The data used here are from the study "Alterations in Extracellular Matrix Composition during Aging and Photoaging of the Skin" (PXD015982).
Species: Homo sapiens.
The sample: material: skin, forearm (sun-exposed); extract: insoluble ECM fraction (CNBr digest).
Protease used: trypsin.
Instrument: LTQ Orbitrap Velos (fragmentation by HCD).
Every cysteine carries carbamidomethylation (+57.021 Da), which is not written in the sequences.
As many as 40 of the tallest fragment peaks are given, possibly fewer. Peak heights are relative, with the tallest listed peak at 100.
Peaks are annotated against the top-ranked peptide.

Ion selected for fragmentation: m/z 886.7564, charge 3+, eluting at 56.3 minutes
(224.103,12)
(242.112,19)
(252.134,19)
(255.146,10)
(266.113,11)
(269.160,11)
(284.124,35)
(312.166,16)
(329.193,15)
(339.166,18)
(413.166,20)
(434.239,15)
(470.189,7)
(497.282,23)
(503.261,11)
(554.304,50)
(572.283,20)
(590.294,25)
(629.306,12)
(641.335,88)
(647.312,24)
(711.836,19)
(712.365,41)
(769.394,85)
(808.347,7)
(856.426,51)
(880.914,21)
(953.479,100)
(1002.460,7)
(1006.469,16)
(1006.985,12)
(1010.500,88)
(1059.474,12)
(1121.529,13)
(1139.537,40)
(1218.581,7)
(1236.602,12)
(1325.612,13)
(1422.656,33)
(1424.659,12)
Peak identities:
329.193 → y3
497.282 → y5
554.304 → y6
641.335 → y7
712.365 → y8
769.394 → y9
856.426 → y10
953.479 → y11
1010.500 → y12
1139.537 → y13
1325.612 → y15
1422.656 → y16
711.836 → y16++
880.914 → y20++
1006.469 → y23++
590.294 → b6
647.312 → b7
1236.602 → b14
255.146 → y2-NH3
312.166 → y3-NH3
1121.529 → y13-H2O
572.283 → b6-H2O
629.306 → b7-H2O
1218.581 → b14-H2O
224.103 → int PGS-H2O
242.112 → int PGS
252.134 → int GPP
266.113 → int PGE-H2O
284.124 → int PGE
339.166 → int PPGS
413.166 → int PGEQ[Deamidated]
470.189 → int PGEQ[Deamidated]G
503.261 → int PPGPPG
ID: GFSGLQGPPGPPGSPGEQ[Deamidated]GPSGASGPAGPR
Estimated confidence: firm, 98%
PTMs: deamidation on Q18
Chemical formula: C114H172N34O40
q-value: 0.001
Protein match: Collagen alpha-1(I) chain (COL1A1, P02452)
Residues: 1112-1141
Protein's organism: Homo sapiens
Measured neutral mass: 2657.247 Da
Residues whose order the peaks leave open: G1-Q6, P8-G10, P11-S14, G16-E17, P26-A27, G28-R30